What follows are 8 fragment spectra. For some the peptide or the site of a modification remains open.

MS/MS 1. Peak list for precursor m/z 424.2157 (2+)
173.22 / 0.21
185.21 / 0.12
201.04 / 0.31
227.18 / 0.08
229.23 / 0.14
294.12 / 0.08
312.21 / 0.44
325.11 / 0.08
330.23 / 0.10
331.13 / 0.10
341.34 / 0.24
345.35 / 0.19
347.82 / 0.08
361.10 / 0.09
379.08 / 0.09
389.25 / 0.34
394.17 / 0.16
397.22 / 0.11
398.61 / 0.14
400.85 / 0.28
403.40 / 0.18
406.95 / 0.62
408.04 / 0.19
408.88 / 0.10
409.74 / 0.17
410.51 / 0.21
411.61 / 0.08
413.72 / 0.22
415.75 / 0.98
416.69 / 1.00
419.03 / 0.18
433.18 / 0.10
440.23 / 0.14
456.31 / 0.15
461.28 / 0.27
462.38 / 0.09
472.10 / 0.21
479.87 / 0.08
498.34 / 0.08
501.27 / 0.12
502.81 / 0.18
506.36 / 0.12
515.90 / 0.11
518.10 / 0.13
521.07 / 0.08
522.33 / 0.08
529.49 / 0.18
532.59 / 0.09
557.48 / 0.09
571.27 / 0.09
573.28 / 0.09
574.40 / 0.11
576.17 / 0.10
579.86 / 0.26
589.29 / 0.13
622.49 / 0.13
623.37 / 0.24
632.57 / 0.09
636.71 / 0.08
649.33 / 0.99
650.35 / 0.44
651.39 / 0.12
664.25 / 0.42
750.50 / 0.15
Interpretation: unidentified

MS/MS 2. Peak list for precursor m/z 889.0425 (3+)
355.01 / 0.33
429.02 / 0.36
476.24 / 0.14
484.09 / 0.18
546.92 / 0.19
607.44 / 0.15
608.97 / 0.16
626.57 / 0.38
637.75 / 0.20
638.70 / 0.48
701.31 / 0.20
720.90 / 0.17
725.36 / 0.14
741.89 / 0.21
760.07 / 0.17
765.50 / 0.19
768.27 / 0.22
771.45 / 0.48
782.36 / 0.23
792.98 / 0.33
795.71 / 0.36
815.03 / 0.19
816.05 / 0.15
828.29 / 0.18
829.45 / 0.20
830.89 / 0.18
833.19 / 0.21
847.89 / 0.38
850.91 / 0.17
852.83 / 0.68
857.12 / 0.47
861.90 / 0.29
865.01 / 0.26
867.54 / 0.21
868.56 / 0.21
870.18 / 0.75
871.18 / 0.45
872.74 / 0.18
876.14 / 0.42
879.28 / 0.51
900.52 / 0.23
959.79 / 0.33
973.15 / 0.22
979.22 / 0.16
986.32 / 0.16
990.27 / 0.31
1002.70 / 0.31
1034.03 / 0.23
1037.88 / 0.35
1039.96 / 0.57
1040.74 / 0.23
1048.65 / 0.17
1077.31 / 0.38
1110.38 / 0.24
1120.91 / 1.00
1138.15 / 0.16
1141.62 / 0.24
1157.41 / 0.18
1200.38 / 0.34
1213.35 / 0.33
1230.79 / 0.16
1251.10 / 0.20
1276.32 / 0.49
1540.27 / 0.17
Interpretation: no peptide assigned

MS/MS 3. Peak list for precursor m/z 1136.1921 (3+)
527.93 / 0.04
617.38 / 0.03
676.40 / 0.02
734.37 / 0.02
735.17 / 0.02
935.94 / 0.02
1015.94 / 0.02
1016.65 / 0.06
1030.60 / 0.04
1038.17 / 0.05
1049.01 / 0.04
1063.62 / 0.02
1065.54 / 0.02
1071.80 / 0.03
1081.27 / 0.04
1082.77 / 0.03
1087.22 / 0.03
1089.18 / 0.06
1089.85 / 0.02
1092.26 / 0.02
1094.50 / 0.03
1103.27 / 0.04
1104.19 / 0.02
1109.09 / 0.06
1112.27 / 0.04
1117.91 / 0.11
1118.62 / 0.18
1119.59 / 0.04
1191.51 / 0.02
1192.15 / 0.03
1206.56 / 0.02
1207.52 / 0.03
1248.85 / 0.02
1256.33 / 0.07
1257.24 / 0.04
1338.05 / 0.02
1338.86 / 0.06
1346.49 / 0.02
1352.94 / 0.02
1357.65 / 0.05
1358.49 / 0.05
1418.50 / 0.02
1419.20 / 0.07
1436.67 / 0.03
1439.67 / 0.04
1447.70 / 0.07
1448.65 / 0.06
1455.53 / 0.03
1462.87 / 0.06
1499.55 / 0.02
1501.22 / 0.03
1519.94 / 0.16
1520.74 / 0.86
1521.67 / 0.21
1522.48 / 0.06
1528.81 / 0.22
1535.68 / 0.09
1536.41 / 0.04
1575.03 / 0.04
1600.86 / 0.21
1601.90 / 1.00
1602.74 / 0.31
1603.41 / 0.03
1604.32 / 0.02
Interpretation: unidentified

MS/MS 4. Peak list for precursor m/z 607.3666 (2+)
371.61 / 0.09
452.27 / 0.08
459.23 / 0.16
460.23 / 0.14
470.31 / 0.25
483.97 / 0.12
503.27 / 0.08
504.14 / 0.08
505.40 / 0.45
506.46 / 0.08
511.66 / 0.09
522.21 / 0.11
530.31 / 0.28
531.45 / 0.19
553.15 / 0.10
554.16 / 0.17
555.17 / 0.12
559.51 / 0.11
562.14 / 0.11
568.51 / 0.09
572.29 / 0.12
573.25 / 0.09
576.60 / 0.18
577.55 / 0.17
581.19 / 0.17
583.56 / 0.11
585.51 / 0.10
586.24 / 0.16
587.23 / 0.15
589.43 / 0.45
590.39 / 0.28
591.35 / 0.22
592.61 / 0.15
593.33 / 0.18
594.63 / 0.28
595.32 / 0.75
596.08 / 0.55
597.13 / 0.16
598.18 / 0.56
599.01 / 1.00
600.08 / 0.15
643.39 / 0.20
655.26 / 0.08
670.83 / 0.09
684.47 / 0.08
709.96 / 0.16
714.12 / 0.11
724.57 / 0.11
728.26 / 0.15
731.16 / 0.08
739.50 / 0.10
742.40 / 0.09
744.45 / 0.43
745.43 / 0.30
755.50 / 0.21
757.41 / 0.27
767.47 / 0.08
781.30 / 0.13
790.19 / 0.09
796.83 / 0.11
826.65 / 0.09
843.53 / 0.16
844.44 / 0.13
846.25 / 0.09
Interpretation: LGSLVTLANVAR (confidence 0.90)
Chemical formula: C53H96N16O16
Monoisotopic mass: 1212.7190 Da
Matched intensity: 20%
Marked peaks:
mz,ion
452.27,b5-H2O
459.23,y4
470.31,b5
530.31,y5
598.18,precursor-H2O++
643.39,y6
684.47,b7
744.45,y7
755.50,b8
843.53,y8

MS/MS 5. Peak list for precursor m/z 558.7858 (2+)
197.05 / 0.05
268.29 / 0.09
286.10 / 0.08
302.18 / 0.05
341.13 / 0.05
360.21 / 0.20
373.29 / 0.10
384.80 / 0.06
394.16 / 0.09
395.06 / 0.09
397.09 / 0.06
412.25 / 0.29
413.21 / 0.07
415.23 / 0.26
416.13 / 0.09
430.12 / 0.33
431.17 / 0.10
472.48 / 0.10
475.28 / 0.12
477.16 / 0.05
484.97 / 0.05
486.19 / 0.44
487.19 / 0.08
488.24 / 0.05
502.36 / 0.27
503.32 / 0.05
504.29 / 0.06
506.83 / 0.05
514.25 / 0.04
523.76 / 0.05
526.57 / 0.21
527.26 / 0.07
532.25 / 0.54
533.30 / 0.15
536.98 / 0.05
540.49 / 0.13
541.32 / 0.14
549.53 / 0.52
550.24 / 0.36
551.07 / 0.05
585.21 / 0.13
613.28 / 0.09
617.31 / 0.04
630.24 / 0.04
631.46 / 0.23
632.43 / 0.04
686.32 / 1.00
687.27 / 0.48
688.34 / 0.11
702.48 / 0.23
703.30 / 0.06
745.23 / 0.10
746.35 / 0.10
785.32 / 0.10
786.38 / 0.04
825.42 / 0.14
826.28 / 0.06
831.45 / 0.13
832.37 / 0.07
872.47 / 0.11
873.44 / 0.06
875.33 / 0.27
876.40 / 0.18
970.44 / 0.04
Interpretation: IELGSEGQGAR (confidence 0.40) / something unlisted (confidence 0.60)
Marked peaks:
mz,ion
286.10,y3-NH3
502.36,y10++
549.53,precursor-H2O++
617.31,y6
686.32,b7
687.27,b7 13C

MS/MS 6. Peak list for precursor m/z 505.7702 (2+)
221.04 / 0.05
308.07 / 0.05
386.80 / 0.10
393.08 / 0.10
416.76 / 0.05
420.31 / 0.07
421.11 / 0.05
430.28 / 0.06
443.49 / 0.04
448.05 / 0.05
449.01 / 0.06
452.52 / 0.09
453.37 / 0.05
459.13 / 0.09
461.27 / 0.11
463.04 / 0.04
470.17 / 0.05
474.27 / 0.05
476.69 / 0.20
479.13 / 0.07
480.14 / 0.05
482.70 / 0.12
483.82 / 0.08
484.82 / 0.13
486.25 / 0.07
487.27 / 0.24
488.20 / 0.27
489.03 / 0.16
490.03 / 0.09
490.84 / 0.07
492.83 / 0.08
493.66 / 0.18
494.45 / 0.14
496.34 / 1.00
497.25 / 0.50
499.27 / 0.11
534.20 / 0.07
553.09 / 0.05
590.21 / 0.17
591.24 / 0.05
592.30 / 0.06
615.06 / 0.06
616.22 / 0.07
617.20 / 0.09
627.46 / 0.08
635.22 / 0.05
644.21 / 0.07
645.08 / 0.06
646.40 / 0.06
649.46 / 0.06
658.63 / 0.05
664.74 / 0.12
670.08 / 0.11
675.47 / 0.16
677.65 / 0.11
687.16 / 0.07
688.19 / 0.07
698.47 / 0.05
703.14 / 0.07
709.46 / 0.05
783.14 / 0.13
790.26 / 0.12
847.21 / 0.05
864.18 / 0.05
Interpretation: YGSLMALQK (confidence 0.75) / something unlisted (confidence 0.25)
Marked peaks:
mz,ion
221.04,b2
308.07,b3
459.13,y4
496.34,precursor-H2O++
534.20,b5-H2O
590.21,y5
591.24,y5 13C
790.26,y7
864.18,b8

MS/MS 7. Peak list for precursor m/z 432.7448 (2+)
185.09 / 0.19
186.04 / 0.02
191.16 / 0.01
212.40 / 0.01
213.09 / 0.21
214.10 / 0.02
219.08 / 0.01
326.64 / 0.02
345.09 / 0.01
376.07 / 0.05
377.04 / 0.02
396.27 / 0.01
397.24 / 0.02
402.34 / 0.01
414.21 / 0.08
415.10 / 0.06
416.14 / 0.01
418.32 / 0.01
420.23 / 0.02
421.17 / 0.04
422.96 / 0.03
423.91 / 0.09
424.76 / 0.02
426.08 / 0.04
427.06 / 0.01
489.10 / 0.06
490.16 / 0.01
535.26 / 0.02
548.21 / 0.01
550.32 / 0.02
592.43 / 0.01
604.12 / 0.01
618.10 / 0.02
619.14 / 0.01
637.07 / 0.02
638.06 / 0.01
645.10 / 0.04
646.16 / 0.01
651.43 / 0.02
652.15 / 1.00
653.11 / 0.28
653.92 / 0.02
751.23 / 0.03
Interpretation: LVYLNDK (confidence 0.45) / something unlisted (confidence 0.55)
Marked peaks:
mz,ion
185.09,a2
213.09,b2
423.91,precursor-H2O++
652.15,y5
653.11,y5 13C
751.23,y6

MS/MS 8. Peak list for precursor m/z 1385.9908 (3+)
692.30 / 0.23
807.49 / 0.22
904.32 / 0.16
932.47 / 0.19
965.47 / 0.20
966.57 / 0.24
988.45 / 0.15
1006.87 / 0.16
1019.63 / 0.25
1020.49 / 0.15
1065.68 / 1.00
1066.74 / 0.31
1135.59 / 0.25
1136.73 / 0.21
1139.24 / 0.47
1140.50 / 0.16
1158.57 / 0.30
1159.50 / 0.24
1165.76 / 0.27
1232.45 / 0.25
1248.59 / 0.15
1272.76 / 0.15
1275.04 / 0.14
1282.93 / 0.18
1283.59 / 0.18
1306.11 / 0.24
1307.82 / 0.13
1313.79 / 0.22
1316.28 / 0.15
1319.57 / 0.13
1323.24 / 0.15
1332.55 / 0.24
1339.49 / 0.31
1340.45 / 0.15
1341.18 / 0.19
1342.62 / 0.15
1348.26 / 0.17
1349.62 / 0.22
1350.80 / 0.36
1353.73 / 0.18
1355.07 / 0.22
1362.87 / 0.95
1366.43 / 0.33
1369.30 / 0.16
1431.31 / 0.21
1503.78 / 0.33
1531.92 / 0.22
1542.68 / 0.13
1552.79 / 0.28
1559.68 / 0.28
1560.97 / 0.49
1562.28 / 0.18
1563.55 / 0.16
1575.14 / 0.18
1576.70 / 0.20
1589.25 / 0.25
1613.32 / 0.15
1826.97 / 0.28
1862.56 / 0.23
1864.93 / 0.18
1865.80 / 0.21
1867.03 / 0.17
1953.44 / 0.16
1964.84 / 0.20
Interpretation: no peptide assigned

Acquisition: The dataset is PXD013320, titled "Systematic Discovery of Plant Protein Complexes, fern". Organism of origin: Ceratopteris richardii. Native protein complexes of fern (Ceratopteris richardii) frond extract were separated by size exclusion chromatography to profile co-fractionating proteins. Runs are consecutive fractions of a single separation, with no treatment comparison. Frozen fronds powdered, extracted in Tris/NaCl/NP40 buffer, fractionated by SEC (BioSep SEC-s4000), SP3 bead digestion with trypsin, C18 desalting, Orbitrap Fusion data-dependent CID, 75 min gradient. Enzymatic digestion was performed using trypsin. Measured on Orbitrap Fusion. Fragment tolerance: 0.5 m/z.